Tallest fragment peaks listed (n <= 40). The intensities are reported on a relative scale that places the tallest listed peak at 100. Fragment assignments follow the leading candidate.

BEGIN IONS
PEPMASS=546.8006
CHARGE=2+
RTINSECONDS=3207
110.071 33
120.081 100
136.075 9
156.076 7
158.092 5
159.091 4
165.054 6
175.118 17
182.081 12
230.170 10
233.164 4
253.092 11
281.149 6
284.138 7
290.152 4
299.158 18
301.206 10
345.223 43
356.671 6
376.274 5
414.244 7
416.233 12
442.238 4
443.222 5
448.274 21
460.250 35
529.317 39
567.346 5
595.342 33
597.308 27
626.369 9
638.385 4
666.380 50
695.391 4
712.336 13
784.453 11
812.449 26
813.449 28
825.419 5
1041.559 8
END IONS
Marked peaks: y1 +Y 182.081, y2 +V 281.149, b1 +[TMT6plex]-A 301.206, b2 +D 416.233, b3 +L 529.317, b4 +P 626.369, b5 +W 812.449, a5 784.453, imm Y 136.075, imm W 159.091, whole tag 230.170
Best hit: [TMT6plex]-ADLPWVY
Confidence in the match: 99%
Modified residues: a TMT 6/10/11-plex tag on the N-terminus
Monoisotopic mass: 1091.5854 Da
Explained intensity: 22%
From protein: Shikimate dehydrogenase (NADP(+)) (aroE, A0ABX6NK50)
Protein positions: 38-44
Species: Oceanidesulfovibrio marinus
Neutral mass: 1091.587 Da
Residues the ladder does not order: none

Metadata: The sample originates from Oceanidesulfovibrio marinus. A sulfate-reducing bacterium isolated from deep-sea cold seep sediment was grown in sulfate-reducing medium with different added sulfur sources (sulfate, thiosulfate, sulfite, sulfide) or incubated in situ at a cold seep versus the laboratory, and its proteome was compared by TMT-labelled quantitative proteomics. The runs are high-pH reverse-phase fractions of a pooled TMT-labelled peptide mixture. Sample conditions: run type: fraction series; strain: CS1; material: cells. Peptides were produced with trypsin as the protease. MS instrument: Q Exactive Plus | fragmentation: HCD.